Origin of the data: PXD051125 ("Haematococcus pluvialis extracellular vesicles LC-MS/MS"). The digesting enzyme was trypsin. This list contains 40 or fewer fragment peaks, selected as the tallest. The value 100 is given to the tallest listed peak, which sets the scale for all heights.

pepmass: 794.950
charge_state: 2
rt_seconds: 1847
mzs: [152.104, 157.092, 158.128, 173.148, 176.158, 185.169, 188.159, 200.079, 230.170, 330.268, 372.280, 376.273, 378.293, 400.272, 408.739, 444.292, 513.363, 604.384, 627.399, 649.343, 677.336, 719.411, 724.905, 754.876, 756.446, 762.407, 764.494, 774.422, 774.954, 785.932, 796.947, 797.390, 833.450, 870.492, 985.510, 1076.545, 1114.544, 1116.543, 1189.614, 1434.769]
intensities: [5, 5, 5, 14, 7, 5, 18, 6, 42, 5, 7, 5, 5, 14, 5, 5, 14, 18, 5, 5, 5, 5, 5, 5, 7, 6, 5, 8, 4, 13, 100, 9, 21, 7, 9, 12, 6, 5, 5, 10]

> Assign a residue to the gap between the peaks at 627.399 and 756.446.
Delta = 129.047; match: glutamate (E) (residue mass 129.043).

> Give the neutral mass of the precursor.
(m/z − 1.00728) × 2 = 1587.885 Da.

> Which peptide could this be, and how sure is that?
(tmt)-GILGGEGGDEVK(tmt)
Confidence: 0.99
Other possibilities: none

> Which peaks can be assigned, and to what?
y1+: 376.273
y3+: 604.384
y4+: 719.411
y6+: 833.450
y9+: 1076.545
y10+: 1189.614
b2+: 400.272
b3+: 513.363
b5+: 627.399
b6+: 756.446
b8+: 870.492
b9+: 985.510
b10+: 1114.544
a2+: 372.280
p-H2O++: 785.932
intact tag: 230.170

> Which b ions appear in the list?
b2, b3, b5, b6, b8, b9 and b10.

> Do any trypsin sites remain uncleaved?
None present.

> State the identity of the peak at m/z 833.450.
m/z 833.450, ion y6+, the last 6 residues (GGDEVK), charge 1+.